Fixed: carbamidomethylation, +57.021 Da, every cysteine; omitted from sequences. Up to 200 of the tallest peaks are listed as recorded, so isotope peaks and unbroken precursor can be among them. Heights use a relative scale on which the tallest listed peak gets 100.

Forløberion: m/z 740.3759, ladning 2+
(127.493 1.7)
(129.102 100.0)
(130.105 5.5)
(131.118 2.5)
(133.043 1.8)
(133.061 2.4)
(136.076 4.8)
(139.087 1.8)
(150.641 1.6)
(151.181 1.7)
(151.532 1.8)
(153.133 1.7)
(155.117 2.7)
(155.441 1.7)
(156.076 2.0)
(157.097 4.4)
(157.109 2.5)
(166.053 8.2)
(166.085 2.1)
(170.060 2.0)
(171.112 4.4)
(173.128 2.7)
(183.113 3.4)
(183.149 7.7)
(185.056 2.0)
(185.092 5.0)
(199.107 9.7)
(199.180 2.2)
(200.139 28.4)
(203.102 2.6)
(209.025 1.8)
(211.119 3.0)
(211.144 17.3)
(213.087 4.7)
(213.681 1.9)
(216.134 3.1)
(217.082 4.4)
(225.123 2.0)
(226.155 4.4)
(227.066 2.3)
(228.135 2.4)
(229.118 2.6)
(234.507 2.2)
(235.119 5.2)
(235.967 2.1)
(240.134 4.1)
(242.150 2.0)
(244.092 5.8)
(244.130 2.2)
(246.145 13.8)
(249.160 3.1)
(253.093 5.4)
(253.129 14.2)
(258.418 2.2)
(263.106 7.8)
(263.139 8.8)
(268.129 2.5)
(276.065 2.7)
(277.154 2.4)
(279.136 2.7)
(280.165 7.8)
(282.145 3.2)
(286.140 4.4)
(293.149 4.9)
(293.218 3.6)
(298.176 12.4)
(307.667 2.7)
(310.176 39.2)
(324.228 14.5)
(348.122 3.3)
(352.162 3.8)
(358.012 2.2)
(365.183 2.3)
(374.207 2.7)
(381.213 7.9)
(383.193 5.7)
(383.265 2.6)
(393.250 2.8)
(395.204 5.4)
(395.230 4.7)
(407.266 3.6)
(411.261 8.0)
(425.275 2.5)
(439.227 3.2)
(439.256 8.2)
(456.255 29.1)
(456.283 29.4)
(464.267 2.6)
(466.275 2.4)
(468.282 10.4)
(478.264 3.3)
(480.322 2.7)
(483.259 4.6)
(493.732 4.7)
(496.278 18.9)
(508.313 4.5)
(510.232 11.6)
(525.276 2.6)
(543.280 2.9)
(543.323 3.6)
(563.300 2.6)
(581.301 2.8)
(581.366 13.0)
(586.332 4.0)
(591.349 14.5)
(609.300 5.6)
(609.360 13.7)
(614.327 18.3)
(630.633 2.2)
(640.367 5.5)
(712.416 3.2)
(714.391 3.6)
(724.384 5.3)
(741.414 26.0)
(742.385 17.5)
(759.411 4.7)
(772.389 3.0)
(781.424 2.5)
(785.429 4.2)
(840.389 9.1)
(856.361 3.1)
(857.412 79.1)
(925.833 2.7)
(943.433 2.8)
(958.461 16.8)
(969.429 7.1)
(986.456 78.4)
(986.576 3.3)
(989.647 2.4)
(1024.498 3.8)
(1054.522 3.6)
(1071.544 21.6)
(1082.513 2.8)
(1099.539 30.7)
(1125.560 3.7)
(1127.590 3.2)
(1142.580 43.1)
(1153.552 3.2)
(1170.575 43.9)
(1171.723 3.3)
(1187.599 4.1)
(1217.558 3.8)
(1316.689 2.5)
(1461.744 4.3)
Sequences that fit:
* RALDSAQDELAKY - 0.99
Theoretical neutral mass: 1478.7365 Da
Precursor error: +0.5 ppm
Matched intensity: 41%
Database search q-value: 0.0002
Taxon: Caenorhabditis elegans
Order not fixed by the main ion series: R1-D4, S5-A6, K12-Y13
Fragment ions: 857.412: b8, 986.456: b9, 1170.575: b11, 1142.580: a11, 310.176: y2, 1099.539: b10, 456.255: b4, 1071.544: a10, 614.327: b6, 742.385: b7, 958.461: a9, 840.389: b8-NH3, 381.213: y3, 969.429: b9-NH3, 293.149: y2-NH3, 136.076: Y immonium, 493.732: b9^2+, 586.332: a6, 1024.498: y9, 714.391: a7, 1153.552: b11-NH3, 439.227: b4-NH3, 211.119: b2-NH3, 1082.513: b10-NH3, 307.667: b6^2+, 525.276: b5-H2O

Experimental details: The sample is from Caenorhabditis elegans. Experimental condition: strain: syp-4::ha(ie29); gfp::cosa-1(meIs8); genotype: HA-tagged SYP-4, GFP-tagged COSA-1; material: meiotic nuclei from germline; time: young adult (48 hours after L1); medium: peptone-enriched nematode growth medium with E. coli OP50; treatment: bait: anti-HA antibody (SYP-4::HA); extract: anti-HA immunoprecipitation, in-gel digestion. Enzyme used for proteolysis: chymotrypsin.